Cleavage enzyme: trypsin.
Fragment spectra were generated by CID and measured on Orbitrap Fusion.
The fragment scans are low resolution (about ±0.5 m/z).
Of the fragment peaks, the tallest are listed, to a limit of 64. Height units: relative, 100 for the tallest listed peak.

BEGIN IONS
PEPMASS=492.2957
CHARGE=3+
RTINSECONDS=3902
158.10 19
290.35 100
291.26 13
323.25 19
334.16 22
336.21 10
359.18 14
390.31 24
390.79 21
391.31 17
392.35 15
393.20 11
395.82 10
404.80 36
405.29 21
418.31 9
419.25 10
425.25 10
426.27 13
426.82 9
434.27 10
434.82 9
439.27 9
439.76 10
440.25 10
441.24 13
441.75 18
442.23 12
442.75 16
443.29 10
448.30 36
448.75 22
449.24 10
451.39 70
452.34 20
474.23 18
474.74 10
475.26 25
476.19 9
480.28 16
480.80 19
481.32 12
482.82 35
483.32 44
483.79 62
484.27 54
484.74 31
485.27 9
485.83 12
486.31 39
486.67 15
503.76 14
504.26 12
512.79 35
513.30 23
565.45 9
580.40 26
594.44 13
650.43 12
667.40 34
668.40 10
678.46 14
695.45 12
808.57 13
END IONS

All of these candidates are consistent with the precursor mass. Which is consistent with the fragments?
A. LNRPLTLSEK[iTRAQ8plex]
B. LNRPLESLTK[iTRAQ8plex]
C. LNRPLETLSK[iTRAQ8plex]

A, LNRPLTLSEK[iTRAQ8plex].

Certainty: probable, 95%
Peak labels: 451.39 y1 +K[iTRAQ8plex], 580.40 y2 +E, 667.40 y3 +S, 441.24 y5 2+ +TL, 594.44 b5, 695.45 b6 +T, 808.57 b7 +L, 404.80 b7 2+, 448.30 b8 2+ +S, 512.79 b9 2+ +E, 650.43 y3-NH3, 486.31 parent-H2O 3+, 452.34 y1 M+1, 668.40 y3 M+1